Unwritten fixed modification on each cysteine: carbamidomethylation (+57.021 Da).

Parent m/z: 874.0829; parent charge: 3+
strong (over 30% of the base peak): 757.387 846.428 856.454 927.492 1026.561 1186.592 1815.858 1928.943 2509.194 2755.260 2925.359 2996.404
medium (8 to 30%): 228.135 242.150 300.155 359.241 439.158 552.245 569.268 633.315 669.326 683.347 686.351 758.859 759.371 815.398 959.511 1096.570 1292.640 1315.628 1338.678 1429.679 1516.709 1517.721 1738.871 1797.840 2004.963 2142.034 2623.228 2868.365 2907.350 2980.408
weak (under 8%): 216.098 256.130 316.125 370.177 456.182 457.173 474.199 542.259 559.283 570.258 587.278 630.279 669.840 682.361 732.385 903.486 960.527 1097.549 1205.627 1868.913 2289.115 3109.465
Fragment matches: no assignments
Top candidate: unidentified
Observed mass: 2619.227 Da

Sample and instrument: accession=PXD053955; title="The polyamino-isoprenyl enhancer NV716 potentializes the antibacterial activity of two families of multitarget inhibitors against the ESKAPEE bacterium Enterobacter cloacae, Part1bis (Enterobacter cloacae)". Material from Enterobacter cloacae was analysed. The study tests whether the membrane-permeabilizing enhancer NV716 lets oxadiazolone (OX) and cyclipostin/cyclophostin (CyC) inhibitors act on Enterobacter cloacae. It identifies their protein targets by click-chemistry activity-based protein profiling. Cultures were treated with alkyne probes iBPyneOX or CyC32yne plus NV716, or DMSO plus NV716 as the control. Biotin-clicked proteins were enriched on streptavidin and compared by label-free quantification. Cells treated overnight with probe plus NV716 were bead-lysed, clicked to desthiobiotin-PEG3-azide and enriched on streptavidin. Proteins ran briefly into a NuPAGE gel and were trypsin digested. LC-MS/MS ran on a Q Exactive Plus with HCD, label-free quantification. Enzyme: trypsin. Acquisition was done on Q Exactive Plus. These are deconvoluted peaks, so an ion of higher charge, the precursor included, can appear at its 1+ m/z.